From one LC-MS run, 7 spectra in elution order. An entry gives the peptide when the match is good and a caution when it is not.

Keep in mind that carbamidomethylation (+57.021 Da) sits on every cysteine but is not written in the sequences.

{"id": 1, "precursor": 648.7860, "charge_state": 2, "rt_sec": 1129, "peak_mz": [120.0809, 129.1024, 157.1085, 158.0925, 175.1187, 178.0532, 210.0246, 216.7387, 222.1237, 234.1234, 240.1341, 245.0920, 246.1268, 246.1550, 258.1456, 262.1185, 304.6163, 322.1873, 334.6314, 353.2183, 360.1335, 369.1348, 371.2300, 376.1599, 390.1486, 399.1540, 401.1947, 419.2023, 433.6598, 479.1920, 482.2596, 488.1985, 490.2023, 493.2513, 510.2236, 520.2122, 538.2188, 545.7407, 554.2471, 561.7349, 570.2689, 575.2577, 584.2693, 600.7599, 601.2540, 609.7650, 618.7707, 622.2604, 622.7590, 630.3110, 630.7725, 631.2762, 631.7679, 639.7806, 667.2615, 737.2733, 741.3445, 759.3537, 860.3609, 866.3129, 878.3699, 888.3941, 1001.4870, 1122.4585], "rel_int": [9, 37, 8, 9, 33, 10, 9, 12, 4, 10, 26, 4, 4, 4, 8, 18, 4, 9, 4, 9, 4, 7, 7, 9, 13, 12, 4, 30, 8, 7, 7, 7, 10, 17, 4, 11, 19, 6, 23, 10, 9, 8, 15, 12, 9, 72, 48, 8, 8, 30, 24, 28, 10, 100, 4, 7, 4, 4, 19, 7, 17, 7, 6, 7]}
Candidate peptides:
  EKIEEHGNFR + a calcium ion in place of two protons (+37.947 Da) (site open), probability 50%
  KEIEEHGNFR + a calcium ion in place of two protons (+37.947 Da) (site open), probability 35%
The order of two neighbouring residues is in doubt.
Measured neutral mass: 1295.557 Da
Marked peaks, taking the likeliest candidate:
120.0809 imm F
157.1085 y1-H2O
158.0925 y1-NH3
175.1187 y1
322.1873 y2
353.2183 internal KIE-H2O
371.2300 internal KIE
419.2023 y3-NH3
479.1920 b8-H2O²⁺
488.1985 b8²⁺
493.2513 y4
510.2236 a4
520.2122 b4-H2O
538.2188 b4
561.7349 b9²⁺
630.3110 y5
639.7806 parent-H2O²⁺
667.2615 b5
741.3445 y6-H2O
759.3537 y6
888.3941 y7
1001.4870 y8
1122.4585 b9

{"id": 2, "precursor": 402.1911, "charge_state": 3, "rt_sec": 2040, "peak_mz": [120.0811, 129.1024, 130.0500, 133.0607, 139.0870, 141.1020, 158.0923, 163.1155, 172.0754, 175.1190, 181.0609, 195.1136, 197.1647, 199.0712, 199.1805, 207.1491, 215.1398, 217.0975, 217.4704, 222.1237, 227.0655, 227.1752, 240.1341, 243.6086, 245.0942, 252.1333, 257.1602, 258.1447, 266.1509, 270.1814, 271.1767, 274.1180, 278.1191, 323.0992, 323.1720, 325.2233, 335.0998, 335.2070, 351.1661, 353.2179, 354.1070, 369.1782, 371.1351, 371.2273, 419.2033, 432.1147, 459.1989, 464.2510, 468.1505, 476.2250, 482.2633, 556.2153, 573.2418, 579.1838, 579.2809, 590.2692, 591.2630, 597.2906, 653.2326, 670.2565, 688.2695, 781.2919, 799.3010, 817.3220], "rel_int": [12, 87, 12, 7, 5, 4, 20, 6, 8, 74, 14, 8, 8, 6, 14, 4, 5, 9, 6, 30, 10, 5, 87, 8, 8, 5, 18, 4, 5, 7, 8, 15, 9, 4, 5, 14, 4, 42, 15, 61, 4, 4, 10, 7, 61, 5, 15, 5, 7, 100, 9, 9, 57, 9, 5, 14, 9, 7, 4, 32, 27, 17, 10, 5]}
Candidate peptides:
  EKIEDNGN(-nh3)FR, probability 70%
Measured neutral mass: 1203.551 Da
Marked peaks:
120.0811 imm F
158.0923 y1-NH3
175.1190 y1
217.0975 internal N(-nh3)F-CO
240.1341 b2-H2O
245.0942 internal N(-nh3)F
258.1447 b2
353.2179 b3-H2O
371.2273 b3
419.2033 y3
459.1989 y4-NH3
476.2250 y4
482.2633 b4-H2O
573.2418 y5-NH3
590.2692 y5
597.2906 b5-H2O
688.2695 y6-NH3

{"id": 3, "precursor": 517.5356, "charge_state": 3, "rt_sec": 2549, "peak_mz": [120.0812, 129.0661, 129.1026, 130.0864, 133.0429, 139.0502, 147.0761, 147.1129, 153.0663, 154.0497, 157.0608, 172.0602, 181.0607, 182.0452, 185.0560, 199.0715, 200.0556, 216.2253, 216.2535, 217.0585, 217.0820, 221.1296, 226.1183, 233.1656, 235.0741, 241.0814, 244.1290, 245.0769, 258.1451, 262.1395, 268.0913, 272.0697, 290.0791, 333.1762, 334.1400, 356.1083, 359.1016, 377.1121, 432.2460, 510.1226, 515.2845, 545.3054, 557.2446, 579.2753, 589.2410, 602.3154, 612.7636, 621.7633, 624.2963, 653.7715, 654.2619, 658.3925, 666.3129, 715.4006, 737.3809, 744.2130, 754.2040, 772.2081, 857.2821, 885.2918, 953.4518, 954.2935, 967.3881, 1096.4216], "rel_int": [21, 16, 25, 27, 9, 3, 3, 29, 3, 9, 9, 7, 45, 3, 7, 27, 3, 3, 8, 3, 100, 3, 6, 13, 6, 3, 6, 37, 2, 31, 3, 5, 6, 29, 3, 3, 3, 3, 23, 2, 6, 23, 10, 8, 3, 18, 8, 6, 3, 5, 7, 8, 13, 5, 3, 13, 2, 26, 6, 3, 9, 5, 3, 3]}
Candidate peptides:
  DEECSELSM(ox)VADK and a sodium ion in place of a proton (+21.982 Da), position not fixed by the fragments, probability 90%
Measured neutral mass: 1549.585 Da
Marked peaks:
129.1026 y1-H2O
130.0864 y1-NH3
133.0429 imm C(cam)
147.1129 y1
217.0820 a2
235.0741 internal SM(ox)
244.1290 y2-H2O
245.0769 b2
262.1395 y2
272.0697 internal EC-H2O
290.0791 internal EC
333.1762 y3
356.1083 b3-H2O
359.1016 internal ECS-H2O
377.1121 internal ECS
432.2460 y4
515.2845 y5-CH4SO
557.2446 y10-CH4SO²⁺
579.2753 y5
589.2410 y10²⁺
602.3154 y6-CH4SO
621.7633 y11-CH4SO²⁺
653.7715 y11²⁺
666.3129 y6
715.4006 y7-CH4SO
744.2130 a6
772.2081 b6
885.2918 b7
953.4518 y9-CH4SO

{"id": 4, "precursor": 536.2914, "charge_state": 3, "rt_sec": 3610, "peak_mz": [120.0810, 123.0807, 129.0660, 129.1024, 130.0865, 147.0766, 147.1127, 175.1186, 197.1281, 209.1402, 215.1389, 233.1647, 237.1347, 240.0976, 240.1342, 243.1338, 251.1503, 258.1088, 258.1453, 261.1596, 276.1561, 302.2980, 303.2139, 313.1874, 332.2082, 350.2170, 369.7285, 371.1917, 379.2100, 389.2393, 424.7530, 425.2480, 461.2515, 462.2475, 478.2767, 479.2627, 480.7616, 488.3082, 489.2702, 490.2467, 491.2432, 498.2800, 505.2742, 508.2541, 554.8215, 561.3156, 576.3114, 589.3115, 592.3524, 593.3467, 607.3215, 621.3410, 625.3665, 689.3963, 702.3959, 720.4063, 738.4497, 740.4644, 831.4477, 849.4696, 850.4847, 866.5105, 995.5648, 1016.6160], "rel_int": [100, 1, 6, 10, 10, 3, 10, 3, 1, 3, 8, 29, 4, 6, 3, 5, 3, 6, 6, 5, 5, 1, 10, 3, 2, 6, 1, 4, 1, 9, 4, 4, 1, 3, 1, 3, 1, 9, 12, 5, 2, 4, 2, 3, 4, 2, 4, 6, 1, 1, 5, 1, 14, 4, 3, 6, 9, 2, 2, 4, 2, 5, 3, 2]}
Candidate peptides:
  QEYQEKGVRVLEK isolated at M+1, probability 99%
Measured neutral mass: 1605.852 Da (M+1 peak)
Marked peaks:
129.1024 y1-H2O
130.0865 y1-NH3
147.1127 y1
240.0976 b2-H2O
258.1088 b2
258.1453 y2-H2O
276.1561 y2
389.2393 y3
488.3082 y4
593.3467 y10²⁺

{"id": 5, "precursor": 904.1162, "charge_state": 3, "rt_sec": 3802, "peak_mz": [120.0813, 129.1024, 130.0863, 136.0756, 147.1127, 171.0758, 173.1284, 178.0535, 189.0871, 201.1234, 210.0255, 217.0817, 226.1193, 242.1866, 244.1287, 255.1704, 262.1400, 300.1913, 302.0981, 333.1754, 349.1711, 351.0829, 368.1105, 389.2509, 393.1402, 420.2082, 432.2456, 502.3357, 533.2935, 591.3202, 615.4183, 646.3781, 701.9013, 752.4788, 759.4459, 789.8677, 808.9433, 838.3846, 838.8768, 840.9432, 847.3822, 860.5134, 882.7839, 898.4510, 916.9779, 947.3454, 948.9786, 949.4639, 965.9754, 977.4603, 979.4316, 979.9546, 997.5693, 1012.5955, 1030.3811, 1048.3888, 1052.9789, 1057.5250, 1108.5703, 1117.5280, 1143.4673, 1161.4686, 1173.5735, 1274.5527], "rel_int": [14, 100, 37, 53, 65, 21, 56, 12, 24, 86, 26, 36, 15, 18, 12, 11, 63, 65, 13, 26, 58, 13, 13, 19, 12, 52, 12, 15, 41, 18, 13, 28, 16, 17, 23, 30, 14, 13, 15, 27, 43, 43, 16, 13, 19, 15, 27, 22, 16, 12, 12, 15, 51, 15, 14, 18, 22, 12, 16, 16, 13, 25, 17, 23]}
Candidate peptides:
  SLVLKFHTVRDEECSELSM(ox)VADK isolated at M+1, probability 90%
Measured neutral mass: 2709.327 Da (M+1 peak)
Marked peaks:
120.0813 imm F
129.1024 y1-H2O
130.0863 y1-NH3
147.1127 y1
173.1284 a2
201.1234 b2
244.1287 y2-H2O
262.1400 y2
300.1913 b3
333.1754 y3
432.2456 y4
965.9754 b16²⁺
977.4603 y9-H2O

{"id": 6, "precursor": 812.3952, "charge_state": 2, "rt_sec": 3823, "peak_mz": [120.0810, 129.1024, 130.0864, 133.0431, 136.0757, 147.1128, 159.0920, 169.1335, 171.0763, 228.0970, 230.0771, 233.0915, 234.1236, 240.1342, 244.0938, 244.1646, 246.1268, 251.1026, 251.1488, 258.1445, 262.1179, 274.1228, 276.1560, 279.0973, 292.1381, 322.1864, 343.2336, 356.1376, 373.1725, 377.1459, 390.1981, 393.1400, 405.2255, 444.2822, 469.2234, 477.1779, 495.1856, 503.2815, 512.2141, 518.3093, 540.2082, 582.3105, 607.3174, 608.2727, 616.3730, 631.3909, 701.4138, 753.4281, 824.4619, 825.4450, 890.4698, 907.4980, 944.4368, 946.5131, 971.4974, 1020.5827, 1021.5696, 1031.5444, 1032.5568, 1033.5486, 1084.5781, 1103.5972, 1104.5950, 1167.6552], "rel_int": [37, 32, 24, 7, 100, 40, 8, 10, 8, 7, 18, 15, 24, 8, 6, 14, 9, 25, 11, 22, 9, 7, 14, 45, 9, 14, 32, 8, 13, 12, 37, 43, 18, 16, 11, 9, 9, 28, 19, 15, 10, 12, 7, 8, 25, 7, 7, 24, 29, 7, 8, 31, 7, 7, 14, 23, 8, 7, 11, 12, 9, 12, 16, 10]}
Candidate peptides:
  YDNFLM(ox)AHLINEK, probability 99%
Measured neutral mass: 1622.776 Da
Marked peaks:
120.0810 imm F
129.1024 y1-H2O
130.0864 y1-NH3
136.0757 imm Y
147.1128 y1
230.0771 internal DN
234.1236 internal NF-CO
244.0938 internal NE
251.1026 a2
251.1488 internal HL
258.1445 y2-H2O
262.1179 internal NF
276.1560 y2
279.0973 b2
322.1864 internal AHL
356.1376 internal M(ox)AH
373.1725 y3-NH3
377.1459 internal DNF
390.1981 y3
393.1400 b3
469.2234 internal LM(ox)AH
503.2815 y4
512.2141 a4
540.2082 b4
607.3174 y10-H2O²⁺
753.4281 y6
824.4619 y7
907.4980 y8-CH4SO
971.4974 y8
1020.5827 y9-CH4SO
1084.5781 y9
1167.6552 y10-CH4SO

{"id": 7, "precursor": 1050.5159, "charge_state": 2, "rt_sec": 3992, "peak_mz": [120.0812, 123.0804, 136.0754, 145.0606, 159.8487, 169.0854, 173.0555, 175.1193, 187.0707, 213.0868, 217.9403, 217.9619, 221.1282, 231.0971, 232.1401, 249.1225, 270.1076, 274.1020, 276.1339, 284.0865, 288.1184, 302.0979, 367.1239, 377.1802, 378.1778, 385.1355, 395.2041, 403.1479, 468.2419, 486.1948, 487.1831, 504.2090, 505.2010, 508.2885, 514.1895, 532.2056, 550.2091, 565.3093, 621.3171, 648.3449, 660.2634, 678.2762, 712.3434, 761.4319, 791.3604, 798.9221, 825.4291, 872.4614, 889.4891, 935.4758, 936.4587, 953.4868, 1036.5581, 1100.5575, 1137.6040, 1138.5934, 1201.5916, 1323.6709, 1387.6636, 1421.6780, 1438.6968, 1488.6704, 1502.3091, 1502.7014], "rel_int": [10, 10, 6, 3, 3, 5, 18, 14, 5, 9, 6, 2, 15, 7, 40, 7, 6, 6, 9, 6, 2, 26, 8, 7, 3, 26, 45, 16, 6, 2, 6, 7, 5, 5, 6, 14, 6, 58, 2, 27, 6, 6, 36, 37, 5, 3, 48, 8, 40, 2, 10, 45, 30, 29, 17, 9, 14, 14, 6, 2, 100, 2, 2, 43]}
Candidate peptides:
  LINEKDGETFQLM(ox)GLYGR, probability 90%
Measured neutral mass: 2099.017 Da
Marked peaks:
120.0812 imm F
136.0754 imm Y
145.0606 internal DG-CO
173.0555 internal DG
175.1193 y1
187.0707 internal GE
213.0868 internal ET-H2O
221.1282 internal TF-CO
231.0971 internal ET
232.1401 y2
249.1225 internal TF
270.1076 internal GET-H2O
276.1339 internal FQ
284.0865 internal DGE-H2O
288.1184 internal GET
302.0979 internal DGE
377.1802 internal TFQ
378.1778 y3-NH3
395.2041 y3
403.1479 internal DGET
508.2885 y4
565.3093 y5
648.3449 y6-CH4SO
712.3434 y6
761.4319 y7-CH4SO
825.4291 y7
889.4891 y8-CH4SO
936.4587 y8-NH3
953.4868 y8
1036.5581 y9-CH4SO
1100.5575 y9
1137.6040 y10-CH4SO
1323.6709 y12-CH4SO
1387.6636 y12
1438.6968 y13-CH4SO
1502.7014 y13

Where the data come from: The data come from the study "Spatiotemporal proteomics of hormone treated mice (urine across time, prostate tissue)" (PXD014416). The sample was sourced from Mus musculus. Recorded for this sample: material: urine; treatment: untreated (before hormone pellet); time: 0 weeks. Proteolysis: trypsin. Spectra were recorded on Q Exactive using HCD fragmentation.